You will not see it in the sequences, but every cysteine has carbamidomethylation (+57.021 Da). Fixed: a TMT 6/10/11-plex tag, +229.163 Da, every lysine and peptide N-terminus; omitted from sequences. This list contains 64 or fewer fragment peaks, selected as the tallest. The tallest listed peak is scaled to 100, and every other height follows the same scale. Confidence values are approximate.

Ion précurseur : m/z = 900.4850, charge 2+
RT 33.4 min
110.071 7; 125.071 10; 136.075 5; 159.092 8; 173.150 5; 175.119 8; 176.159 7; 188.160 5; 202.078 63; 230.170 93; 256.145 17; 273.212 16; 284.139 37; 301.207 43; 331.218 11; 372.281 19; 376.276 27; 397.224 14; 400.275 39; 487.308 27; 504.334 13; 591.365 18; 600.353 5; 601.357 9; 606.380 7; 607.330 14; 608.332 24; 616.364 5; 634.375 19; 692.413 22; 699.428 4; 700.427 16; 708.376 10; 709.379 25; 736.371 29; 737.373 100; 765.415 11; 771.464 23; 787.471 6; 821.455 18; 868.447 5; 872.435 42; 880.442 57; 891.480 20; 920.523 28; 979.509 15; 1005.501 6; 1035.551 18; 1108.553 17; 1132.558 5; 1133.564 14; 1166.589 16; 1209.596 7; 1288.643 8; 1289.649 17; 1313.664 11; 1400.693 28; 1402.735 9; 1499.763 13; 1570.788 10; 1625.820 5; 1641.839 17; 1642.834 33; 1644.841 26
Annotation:
  376.276 y(1) +K
  504.334 y(2) +Q
  591.365 y(3) +S
  692.413 y(4) +T
  821.455 y(5) +E
  920.523 y(6) +V
  1035.551 y(7) +D
  1166.589 y(8) +M
  1313.664 y(9) +F
  1400.693 y(10) +S
  1499.763 y(11) +V
  301.207 b(1) +A
  400.275 b(2) +V
  487.308 b(3) +S
  634.375 b(4) +F
  765.415 b(5) +M
  880.442 b(6) +D
  979.509 b(7) +V
  1108.553 b(8) +E
  1209.596 b(9) +T
  616.364 b(4)-H2O
  273.212 a(1)
  372.281 a(2)
  606.380 a(4)
  891.480 p-H2O^2
  230.170 tag ion
Rank 1: AVSFMDVETSQK
Estimated probability: 99%
Competing matches: nothing close
Chemical formula: C73[13C]8H132N16[15N]2O25S
Calculated monoisotopic mass: 1798.9541 Da
Explained intensity: 48%
Bond coverage: 11 of 11
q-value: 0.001
Protein: Vgr family protein (EU348_20590, A0A411DSY7)
Residues: 380-391
Neutral mass: 1798.955 Da
Residues the ladder does not order: none

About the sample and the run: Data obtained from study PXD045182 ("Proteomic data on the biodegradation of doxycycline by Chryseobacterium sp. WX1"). The sample analysed here came from Chryseobacterium sp. P567. Sample details: strain: WX1; material: cells; time: 24 h; medium: doxycycline degradation medium. Proteins were cut into peptides with trypsin. The instrument was Orbitrap Exploris 480, and the fragmentation method was HCD.